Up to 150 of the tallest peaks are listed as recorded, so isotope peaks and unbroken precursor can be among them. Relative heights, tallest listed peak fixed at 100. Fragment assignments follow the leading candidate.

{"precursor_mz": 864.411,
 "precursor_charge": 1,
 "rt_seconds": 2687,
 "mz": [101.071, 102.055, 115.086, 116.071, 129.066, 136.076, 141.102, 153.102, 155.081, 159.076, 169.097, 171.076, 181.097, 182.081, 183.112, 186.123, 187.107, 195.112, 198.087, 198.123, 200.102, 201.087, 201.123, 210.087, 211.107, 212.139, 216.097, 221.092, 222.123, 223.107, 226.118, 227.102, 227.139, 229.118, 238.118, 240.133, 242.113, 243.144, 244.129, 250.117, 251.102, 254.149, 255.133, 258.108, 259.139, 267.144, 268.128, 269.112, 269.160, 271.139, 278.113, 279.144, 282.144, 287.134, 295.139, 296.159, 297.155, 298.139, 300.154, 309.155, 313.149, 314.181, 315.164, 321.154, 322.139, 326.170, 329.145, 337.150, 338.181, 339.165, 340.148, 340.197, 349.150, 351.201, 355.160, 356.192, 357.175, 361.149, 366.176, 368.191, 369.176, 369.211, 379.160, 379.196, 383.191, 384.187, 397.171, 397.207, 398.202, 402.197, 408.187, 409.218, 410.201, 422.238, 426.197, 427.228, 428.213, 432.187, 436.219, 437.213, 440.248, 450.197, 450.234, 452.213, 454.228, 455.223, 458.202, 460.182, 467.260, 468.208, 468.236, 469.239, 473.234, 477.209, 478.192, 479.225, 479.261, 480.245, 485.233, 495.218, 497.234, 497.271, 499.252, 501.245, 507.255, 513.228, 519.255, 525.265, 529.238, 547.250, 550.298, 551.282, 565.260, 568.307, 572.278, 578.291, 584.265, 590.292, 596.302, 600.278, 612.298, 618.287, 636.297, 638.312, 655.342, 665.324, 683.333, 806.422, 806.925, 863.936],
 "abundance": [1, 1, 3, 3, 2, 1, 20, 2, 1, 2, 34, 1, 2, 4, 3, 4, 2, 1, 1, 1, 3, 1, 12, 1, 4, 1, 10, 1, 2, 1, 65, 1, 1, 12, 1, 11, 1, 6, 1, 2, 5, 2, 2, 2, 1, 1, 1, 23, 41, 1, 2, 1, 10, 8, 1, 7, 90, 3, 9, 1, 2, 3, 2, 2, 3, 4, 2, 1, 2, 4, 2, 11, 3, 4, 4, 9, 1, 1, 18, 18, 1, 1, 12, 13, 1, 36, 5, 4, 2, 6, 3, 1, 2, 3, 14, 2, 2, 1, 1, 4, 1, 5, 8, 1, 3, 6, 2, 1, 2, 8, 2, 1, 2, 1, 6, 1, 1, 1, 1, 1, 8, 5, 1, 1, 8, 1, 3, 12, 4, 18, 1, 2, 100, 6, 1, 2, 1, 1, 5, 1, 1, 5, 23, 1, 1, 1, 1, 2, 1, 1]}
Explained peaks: a1 = 102.055, imm Y = 136.076, y1 = 182.081, internal-GAS-H2O = 198.087, internal-AGA = 200.102, a2 = 201.123, internal-GAS = 216.097, internal-PAG = 226.118, b2 = 229.118, internal-APA = 240.133, y2-H2O = 251.102, y2 = 269.112, internal-AGAS = 287.134, internal-APAG = 297.155, b3 = 300.154, y3-H2O = 322.139, y3 = 340.148, a4 = 369.211, y4-H2O = 379.160, b4-H2O = 379.196, internal-PAGAS = 384.187, y4 = 397.171, b4 = 397.207, y5-H2O = 450.197, b5-H2O = 450.234, y5 = 468.208, a6 = 497.271, b6-H2O = 507.255, b6 = 525.265, y6-H2O = 547.250, y6 = 565.260, a7 = 568.307, b7-H2O = 578.291, b7 = 596.302, y7-H2O = 618.287, y7 = 636.297, a8 = 655.342, b8-H2O = 665.324, b8 = 683.333
Match: EVAPAGASY (99%)
Elemental formula: C38H57N9O14
Theoretical neutral mass: 863.4025 Da
Explained intensity: 59%
Bonds covered: 7 of 8
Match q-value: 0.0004
Protein: Ribosome biogenesis protein NOP53 (NOP53, Q9NZM5)
Measured neutral mass: 863.404 Da
Stretches of unproven order: E1-V2

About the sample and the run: Experimental condition: organism: Homo sapiens infected with Mycobacterium bovis BCG; strain: THP-1; material: macrophage-like cells (PMA-differentiated); treatment: infection with BCG-GFP; extract: HLA class I-bound peptides (W6/32 immunoprecipitation); fraction: pooled odd HPLC fractions. Keep in mind that nobody digested this sample with a protease before measuring it. Tandem mass spectra were obtained on Orbitrap Fusion Lumos.